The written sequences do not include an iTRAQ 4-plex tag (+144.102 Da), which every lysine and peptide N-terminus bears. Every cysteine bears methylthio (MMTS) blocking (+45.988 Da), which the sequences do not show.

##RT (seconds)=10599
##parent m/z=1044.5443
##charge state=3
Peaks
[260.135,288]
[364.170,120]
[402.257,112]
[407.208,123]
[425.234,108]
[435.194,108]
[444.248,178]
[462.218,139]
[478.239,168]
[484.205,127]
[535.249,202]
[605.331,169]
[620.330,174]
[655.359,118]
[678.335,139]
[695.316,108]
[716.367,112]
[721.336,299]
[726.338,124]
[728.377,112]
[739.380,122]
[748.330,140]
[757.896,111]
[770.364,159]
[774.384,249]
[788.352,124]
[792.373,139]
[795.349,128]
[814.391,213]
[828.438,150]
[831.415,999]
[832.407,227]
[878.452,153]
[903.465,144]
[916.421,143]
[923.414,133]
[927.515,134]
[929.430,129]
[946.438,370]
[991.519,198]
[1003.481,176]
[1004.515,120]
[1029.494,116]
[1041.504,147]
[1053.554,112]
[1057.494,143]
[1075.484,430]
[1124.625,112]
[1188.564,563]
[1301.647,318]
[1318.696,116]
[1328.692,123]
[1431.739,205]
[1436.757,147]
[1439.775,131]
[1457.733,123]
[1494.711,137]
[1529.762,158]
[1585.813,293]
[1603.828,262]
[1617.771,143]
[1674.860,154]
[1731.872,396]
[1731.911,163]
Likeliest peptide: DFAGADAIRQELTAAGVILEDGPGGTTWR
Confidence: 99%
PTMs: only the fixed ones
Formula: C134[13C]3H215N38[15N]O45
Calculated monoisotopic mass: 3130.5805 Da
Error: +9.7 ppm
Explained intensity: 51%
Cleavages seen: 15 of 28
Organism: Acidithiobacillus ferrooxidans
Neutral mass: 3130.611 Da
Residues the ladder does not order: G4-D6, I8-L12, T13-A14, P23-R29
Explained peaks: 260.14 -> b1, 407.21 -> b2, 478.24 -> b3, 716.37 -> b12++, 721.34 -> b6, 757.90 -> b13-H2O++, 774.38 -> y7, 792.37 -> b7, 814.39 -> y8-NH3, 831.42 -> y8, 946.44 -> y9, 1075.48 -> y10, 1188.56 -> y11, 1301.65 -> y12, 1318.70 -> y26-H2O++, 1431.74 -> b12, 1436.76 -> y28++, 1457.73 -> y14, 1585.81 -> b14-H2O, 1603.83 -> b14, 1674.86 -> b15, 1731.87 -> b16

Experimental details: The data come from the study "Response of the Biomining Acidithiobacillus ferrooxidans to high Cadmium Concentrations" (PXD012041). Biological source: Acidithiobacillus ferrooxidans ATCC 53993. Conditions of this sample: strain: ATCC 53993; material: cells; itraq mix: control (114), adapted to 100 mM CdSO4 (115), 60 min shock in 75 mM CdSO4 (116). For digestion, trypsin was used. The spectra were recorded on TripleTOF 5600.